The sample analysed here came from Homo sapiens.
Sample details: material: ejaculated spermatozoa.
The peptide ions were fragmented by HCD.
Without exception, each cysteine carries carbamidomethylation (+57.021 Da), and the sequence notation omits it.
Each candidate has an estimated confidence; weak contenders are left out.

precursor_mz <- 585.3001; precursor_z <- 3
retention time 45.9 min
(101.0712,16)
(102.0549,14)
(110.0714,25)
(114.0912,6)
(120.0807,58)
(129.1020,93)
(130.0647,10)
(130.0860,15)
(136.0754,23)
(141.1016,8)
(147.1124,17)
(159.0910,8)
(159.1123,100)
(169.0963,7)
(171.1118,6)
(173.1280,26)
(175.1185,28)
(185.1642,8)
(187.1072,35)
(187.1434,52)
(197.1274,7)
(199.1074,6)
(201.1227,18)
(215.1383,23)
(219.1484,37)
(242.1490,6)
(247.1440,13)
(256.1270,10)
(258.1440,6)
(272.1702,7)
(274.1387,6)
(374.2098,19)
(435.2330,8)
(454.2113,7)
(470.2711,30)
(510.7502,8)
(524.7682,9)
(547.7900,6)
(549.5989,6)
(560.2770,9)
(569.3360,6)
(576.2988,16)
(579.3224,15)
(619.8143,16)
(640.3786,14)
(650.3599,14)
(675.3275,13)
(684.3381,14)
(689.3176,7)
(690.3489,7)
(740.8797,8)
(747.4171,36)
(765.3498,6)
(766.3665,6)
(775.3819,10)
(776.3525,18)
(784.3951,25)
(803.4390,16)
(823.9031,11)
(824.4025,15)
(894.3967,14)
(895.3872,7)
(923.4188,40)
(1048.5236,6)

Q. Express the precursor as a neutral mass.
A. That works out to 1752.878 Da: (m/z − 1.00728) × 3.

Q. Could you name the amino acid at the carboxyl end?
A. R, that is, arginine.

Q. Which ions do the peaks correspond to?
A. 110.07 immonium H | 136.08 immonium Y | 159.11 a(2) | 169.10 b(2)-H2O | 175.12 y(1) | 187.11 b(2) | 256.13 b(3)-H2O | 272.17 y(2) | 274.14 b(3) | 470.27 y(4) | 547.79 y(10)²⁺ | 569.34 y(5) | 576.30 y(11)²⁺ | 619.81 y(12)²⁺ | 640.38 y(6) | 675.33 y(13)-H2O²⁺ | 684.34 y(13)²⁺ | 740.88 y(14)²⁺ | 775.38 y(15)-H2O²⁺ | 784.40 y(15)²⁺ | 803.44 y(7)

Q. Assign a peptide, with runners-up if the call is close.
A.
1. SVSLQ[Deamidated]SGPGHYAVPTPR, probability 99%

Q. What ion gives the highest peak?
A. m/z 159.1123 represents a(2), namely the first 2 residues (SV), charge 1+, minus CO.